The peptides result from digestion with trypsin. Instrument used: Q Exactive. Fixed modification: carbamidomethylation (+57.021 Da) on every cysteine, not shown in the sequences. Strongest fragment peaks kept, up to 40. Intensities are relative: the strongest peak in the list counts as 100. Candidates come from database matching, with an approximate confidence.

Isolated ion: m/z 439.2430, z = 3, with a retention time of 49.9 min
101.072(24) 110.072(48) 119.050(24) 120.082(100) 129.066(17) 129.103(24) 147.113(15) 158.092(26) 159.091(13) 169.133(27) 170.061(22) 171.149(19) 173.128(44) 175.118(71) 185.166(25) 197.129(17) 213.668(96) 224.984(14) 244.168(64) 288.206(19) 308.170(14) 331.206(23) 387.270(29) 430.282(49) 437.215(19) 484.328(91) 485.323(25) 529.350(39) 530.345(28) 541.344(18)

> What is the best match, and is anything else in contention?
GLHEFFTPVLR
Reliability: confident, 99%

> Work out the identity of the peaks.
120.082 immonium F; 484.328 y4; 175.118 y1; 110.072 immonium H; 387.270 y3; 158.092 y1-NH3; 288.206 y2; 437.215 b4; 308.170 b3

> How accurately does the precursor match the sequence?
That is an error of -1.0 ppm, since the calculated m/z is 439.2434.